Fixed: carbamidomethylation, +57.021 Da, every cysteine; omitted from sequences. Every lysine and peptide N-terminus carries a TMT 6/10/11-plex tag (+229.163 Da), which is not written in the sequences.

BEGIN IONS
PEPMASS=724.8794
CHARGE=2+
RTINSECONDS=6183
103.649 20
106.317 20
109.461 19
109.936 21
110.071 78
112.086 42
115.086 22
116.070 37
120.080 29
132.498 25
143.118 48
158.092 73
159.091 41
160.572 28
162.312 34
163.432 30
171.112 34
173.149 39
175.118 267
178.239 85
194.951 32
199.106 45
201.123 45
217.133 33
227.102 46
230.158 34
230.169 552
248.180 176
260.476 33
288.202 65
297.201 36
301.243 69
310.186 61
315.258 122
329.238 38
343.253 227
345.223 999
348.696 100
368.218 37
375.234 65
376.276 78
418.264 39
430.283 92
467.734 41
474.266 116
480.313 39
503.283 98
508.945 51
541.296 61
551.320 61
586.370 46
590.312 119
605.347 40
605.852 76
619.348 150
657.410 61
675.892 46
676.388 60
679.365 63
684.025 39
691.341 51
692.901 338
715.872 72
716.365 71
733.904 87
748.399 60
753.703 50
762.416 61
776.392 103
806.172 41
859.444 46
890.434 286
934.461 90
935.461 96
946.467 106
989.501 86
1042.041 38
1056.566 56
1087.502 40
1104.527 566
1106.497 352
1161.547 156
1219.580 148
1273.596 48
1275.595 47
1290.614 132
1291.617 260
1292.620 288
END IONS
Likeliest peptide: ICSWNVDGLR, probability 0.99
Calculated monoisotopic mass: 1447.7445 Da | Backbone bonds with an ion: 9 of 9 | Protein: DNA-(apurinic or apyrimidinic site) endonuclease (APEX1, A0ABI7XEN7) | Observed mass: 1447.744 Da
Assigned peaks: y3 = 345.223; b7 = 1104.527; tag ion = 230.169; y9 = 1106.497; b5 = 890.434; y1 = 175.118; b1 = 343.253; b8 = 1161.547; a1 = 315.258; b3 = 590.312; y8 = 946.467; b4 = 776.392; b2 = 503.283; b6 = 989.501; y1-NH3 = 158.092; parent-H2O++ = 715.872; parent-NH3++ = 716.365; y2 = 288.202; a4 = 748.399; int. GL-CO = 143.118; y7 = 859.444; immonium R-NH3 = 112.086; immonium W = 159.091; b7-NH3 = 1087.502; int. GL = 171.112

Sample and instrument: Biological source: Felis catus. Sample conditions: material: kidney medulla. Digest: trypsin. MS/MS acquired on Orbitrap Fusion Lumos.